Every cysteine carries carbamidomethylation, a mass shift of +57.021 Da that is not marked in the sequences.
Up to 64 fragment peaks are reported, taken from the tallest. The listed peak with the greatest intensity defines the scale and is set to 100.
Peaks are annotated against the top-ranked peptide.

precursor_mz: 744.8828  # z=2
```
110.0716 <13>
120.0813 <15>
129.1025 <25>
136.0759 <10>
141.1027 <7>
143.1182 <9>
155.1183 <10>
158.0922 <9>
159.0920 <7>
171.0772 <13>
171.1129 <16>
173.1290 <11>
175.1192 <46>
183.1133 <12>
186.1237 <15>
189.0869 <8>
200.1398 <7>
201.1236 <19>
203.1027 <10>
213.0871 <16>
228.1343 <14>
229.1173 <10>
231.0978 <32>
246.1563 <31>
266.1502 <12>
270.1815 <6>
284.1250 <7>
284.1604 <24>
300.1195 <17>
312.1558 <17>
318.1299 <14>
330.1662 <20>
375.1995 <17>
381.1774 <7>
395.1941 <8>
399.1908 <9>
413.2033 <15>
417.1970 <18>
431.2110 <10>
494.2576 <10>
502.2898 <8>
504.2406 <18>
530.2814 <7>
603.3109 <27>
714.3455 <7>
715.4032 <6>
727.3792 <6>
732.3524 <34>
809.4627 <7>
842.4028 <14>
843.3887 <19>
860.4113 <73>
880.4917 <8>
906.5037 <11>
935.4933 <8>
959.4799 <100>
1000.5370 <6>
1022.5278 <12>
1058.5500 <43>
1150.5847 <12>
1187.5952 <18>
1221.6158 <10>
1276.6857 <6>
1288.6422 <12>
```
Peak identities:
- 175.1192: y1 +R
- 246.1563: y2 +A
- 375.1995: y3 +E
- 504.2406: y4 +E
- 603.3109: y5 +V
- 732.3524: y6 +E
- 860.4113: y7 +Q
- 959.4799: y8 +V
- 1058.5500: y9 +V
- 1187.5952: y10 +E
- 1288.6422: y11 +T
- 201.1236: b2 +LS
- 431.2110: b4 +TE
- 530.2814: b5 +V
- 158.0922: y1-NH3
- 714.3455: y6-H2O
- 842.4028: y7-H2O
- 843.3887: y7-NH3
- 183.1133: b2-H2O
- 284.1604: b3-H2O
- 413.2033: b4-H2O
- 173.1290: a2
- 502.2898: a5
- 171.0772: internal ST-H2O
- 189.0869: internal ST
- 200.1398: internal VQ-CO
- 203.1027: internal TE-CO
- 213.0871: internal TE-H2O
- 228.1343: internal VQ
- 229.1173: internal EV
- 231.0978: internal TE
- 300.1195: internal STE-H2O
- 312.1558: internal TEV-H2O
- 318.1299: internal STE
- 330.1662: internal TEV
- 417.1970: internal STEV
Interpretation: LSTEVVQEVEEAR (0.99)
Formula: C62H105N17O25
Calculated monoisotopic mass: 1487.7468 Da
Precursor error: +2.9 ppm
Intensity explained: 73%
Backbone bonds with an ion: 11 of 12
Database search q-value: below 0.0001
Protein's organism: Streptomyces peucetius
Residues whose order the peaks leave open: L1-S2

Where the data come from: The sample under study is from Streptomyces peucetius subsp. caesius. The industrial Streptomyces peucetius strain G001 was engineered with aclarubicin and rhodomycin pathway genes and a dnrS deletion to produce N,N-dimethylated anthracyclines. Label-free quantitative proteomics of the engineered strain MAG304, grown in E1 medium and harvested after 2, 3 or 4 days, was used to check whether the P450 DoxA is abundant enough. Protease: trypsin. Peptides were fragmented with HCD and the spectra were recorded on Q Exactive HF.